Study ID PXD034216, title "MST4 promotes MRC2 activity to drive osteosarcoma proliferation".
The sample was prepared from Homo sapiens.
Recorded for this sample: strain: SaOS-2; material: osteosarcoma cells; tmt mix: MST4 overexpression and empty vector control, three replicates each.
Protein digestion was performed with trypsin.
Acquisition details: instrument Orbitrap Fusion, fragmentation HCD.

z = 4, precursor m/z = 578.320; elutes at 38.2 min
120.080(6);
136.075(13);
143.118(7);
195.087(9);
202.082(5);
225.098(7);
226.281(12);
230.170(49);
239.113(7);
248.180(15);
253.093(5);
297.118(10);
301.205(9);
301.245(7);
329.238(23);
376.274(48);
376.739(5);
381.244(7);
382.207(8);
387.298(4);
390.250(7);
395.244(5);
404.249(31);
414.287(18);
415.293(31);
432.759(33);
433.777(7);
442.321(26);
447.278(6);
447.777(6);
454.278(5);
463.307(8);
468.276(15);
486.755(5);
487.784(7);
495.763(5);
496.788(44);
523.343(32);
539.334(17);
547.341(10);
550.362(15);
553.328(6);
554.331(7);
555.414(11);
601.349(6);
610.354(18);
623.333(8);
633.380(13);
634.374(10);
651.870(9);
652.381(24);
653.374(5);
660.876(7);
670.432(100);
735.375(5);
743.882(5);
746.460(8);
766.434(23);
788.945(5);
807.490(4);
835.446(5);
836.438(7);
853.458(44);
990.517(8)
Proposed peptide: [+229.1629]-VLLDHGAGINTHSNEFK[+229.1629] - 0.99
Mods: a TMT 6/10/11-plex tag on the N-terminus and a TMT 6/10/11-plex tag on K17 | Elemental formula: C97[13C]8H166N26[15N]2O30 | Monoisotopic mass: 2309.2534 Da | Intensity explained: 70% | Bonds covered: 15 of 16 | Organism: Homo sapiens | Stretches of unproven order: L3-D4
What each peak is: 670.432: b4+, 230.170: tag ion, 376.274: y1+, 496.788: b8++, 853.458: y5+, 432.759: b6++, 523.343: y2+, 404.249: b5++, 442.321: b2+, 652.381: y3+, 766.434: y4+, 329.238: b1+, 610.354: b10++, 468.276: b7++, 634.374: y3-H2O+, 651.870: b11-H2O++, 195.087: internal HG, 990.517: y6+, 225.098: internal HS, 836.438: y5-NH3+, 660.876: b11++, 301.245: a1+, 487.784: b8-H2O++, 239.113: internal TH, 553.328: b9++, 120.080: F immonium, 601.349: b10-H2O++, 486.755: y6-H2O++, 495.763: y6++, 395.244: b5-H2O++, 202.082: internal SN, 743.882: y12-NH3++, 835.446: y5-H2O+, 253.093: internal DH, 807.490: b5+